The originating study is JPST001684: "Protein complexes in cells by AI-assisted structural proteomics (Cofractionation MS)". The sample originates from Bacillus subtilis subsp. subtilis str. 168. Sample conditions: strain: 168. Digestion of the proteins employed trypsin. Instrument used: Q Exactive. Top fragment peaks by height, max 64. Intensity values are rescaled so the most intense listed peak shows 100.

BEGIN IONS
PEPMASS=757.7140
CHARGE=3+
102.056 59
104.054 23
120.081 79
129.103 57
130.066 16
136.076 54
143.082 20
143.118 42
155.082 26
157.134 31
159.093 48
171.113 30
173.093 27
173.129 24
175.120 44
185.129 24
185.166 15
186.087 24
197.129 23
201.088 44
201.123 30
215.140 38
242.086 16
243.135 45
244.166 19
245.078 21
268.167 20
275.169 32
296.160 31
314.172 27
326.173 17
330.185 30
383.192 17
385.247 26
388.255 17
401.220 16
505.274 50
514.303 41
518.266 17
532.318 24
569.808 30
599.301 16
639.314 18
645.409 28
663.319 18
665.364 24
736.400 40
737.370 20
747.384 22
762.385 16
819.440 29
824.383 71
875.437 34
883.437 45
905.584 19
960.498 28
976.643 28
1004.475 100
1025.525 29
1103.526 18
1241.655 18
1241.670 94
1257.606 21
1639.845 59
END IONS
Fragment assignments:
m/z 175.120: y1
m/z 665.364: y5
m/z 736.400: y6
m/z 883.437: y7
m/z 875.437: b7
m/z 1004.475: b8
m/z 819.440: y7-CH4SO
m/z 1257.606: b11-H2O
m/z 385.247: int(VATL)
m/z 102.056: immonium E
m/z 104.054: immonium M
m/z 120.081: immonium F
Call: DFRELVDEVATLM(ox)AFEITR
Certainty: 90%
PTMs: oxidation on M13
Calculated mass: 2270.1253 Da
Precursor error: -2.2 ppm
Explained intensity: 25%
Organism: Bacillus subtilis